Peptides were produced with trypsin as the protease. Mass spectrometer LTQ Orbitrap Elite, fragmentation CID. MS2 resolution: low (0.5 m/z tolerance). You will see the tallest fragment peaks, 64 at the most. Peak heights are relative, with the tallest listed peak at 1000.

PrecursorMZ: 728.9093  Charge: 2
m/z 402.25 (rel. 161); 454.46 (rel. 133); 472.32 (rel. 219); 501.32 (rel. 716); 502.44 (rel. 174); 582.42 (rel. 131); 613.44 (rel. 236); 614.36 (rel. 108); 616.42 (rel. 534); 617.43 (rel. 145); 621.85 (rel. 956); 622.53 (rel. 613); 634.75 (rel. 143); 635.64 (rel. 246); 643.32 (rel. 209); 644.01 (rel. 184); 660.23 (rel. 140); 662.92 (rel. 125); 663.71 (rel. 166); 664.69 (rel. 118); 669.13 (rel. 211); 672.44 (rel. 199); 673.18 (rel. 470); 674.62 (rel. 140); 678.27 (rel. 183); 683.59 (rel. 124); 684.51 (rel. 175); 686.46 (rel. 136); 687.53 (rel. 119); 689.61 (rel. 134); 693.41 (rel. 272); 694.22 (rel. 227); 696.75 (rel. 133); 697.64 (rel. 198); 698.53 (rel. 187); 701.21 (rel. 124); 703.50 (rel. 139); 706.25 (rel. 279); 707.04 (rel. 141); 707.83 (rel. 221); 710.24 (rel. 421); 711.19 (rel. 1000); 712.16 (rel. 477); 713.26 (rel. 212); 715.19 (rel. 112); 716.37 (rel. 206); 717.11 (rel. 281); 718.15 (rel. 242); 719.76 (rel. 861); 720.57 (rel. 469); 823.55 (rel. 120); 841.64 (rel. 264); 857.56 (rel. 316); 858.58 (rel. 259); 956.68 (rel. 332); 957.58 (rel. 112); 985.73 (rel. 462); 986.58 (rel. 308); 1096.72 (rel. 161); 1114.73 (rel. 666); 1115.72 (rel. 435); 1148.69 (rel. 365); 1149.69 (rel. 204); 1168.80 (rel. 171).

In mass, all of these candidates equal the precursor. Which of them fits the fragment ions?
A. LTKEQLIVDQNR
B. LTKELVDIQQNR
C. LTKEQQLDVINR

Answer: C

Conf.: 0.99
Annotation: 402.25 = y3; 454.46 = b4-H2O; 472.32 = b4; 501.32 = y4; 502.44 = y4 M+1; 582.42 = b5-H2O; 616.42 = y5; 617.43 = y5 M+1; 621.85 = y10^2+; 719.76 = parent-H2O^2+; 823.55 = b7-H2O; 841.64 = b7; 857.56 = y7; 956.68 = b8; 957.58 = b8 M+1; 985.73 = y8; 986.58 = y8 M+1; 1096.72 = y9-H2O; 1114.73 = y9; 1115.72 = y9 M+1; 1168.80 = b10